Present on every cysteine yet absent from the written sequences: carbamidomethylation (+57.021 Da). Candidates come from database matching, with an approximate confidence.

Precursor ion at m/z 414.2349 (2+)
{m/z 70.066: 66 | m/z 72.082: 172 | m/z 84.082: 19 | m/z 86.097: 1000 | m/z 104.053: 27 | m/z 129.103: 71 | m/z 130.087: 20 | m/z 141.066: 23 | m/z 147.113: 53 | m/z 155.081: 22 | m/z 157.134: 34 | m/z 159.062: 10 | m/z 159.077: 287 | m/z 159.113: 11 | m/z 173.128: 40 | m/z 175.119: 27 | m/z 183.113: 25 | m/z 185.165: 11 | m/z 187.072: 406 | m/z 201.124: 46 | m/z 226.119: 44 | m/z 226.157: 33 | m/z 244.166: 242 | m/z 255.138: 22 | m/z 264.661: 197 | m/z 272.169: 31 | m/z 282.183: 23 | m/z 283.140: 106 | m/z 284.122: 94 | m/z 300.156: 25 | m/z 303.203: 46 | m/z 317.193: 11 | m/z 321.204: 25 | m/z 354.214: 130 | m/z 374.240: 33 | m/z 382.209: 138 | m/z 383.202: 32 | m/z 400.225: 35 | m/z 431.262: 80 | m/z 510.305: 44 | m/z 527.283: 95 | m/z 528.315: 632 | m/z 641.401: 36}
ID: DALPGAGVK 0.99
Formula: C36H62N10O12; Precursor mass error: +0.5 ppm; Matched intensity: 77%; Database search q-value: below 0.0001; Protein's organism: Frankia alni; Neutral mass: 826.455 Da; Residues whose order the peaks leave open: D1-A2, G7-V8
Explained peaks:
Imm-P 70.066
Imm-V 72.082
Imm-K-NH3 84.082
Imm-L/I 86.097
y1-H2O 129.103
y1-NH3 130.087
y1 147.113
internal-PG 155.081
a2 159.077
b2 187.072
internal-PGA 226.119
y6++ 264.661
internal-ALP 282.183
internal-PGAG 283.140
b3 300.156
y3 303.203
y7++ 321.204
y4 374.240
internal-PGAGV 382.209
y5 431.262
y6 528.315
y7 641.401

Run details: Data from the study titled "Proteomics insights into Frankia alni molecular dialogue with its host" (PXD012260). The sample was prepared from Frankia alni ACN14a. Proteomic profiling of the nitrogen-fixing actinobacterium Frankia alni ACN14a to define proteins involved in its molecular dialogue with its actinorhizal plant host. Recorded for this sample: strain: ACN14a. The protein sample was treated with trypsin for digestion. What were the spectra measured on? Q Exactive.